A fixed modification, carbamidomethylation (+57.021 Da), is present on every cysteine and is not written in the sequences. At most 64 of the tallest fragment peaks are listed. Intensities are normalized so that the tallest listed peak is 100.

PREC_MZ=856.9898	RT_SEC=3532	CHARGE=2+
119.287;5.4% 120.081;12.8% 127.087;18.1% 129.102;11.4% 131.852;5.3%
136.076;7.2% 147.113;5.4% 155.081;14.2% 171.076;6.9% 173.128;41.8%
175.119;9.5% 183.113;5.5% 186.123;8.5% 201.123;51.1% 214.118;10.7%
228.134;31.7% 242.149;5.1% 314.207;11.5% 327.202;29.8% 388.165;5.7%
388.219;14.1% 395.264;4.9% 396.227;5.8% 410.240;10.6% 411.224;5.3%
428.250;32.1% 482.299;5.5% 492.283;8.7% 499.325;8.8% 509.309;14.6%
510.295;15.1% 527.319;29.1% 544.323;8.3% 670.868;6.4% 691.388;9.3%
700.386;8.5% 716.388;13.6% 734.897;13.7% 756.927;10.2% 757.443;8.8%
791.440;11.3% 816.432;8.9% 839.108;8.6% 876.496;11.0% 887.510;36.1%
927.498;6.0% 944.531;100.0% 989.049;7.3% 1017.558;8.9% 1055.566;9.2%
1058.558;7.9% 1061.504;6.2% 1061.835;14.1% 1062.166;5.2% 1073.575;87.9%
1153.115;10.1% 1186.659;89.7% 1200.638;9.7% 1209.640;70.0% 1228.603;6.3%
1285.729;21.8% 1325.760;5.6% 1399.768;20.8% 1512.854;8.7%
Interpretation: TVLNVIEGPVFRPGSK (99%)
Chemical formula: C78H129N21O22
Calculated monoisotopic mass: 1711.9621 Da
Precursor mass error: +1.7 ppm
Matched intensity: 73%
Bonds covered: 11 of 15
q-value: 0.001
Species: Homo sapiens
Observed mass: 1711.965 Da
Peptide ends: one end was not made by the enzyme
Order not shown by the fragments: T1-V2, P9-V10, P13-S15
Labelled peaks: 120.08 = imm. F; 127.09 = int. GP-CO; 129.10 = y1-H2O; 147.11 = y1; 155.08 = int. GP; 173.13 = a2; 183.11 = b2-H2O; 186.12 = int. NV-CO; 201.12 = b2; 214.12 = int. NV; 228.13 = int. LN; 314.21 = b3; 327.20 = int. VLN; 388.22 = y4; 410.24 = b4-H2O; 411.22 = b4-NH3; 428.25 = b4; 499.33 = a5; 509.31 = b5-H2O; 510.30 = b5-NH3; 527.32 = b5; 544.32 = y5; 691.39 = y6; 700.39 = y13^2+; 756.93 = y14^2+; 887.51 = y8; 927.50 = y9-NH3; 944.53 = y9; 1055.57 = y10-H2O; 1073.58 = y10; 1186.66 = y11; 1285.73 = y12; 1325.76 = b12; 1399.77 = y13; 1512.85 = y14

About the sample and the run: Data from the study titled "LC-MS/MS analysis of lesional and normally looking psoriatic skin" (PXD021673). Material from Homo sapiens was analysed. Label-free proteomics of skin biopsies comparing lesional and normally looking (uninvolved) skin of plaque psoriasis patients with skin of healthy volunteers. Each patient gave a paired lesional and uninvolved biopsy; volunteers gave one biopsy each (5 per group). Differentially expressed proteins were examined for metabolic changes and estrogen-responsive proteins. Sample details: material: healthy skin; clinical group: healthy volunteer. Proteins were digested with trypsin. Fragmentation: HCD; instrument: Q Exactive.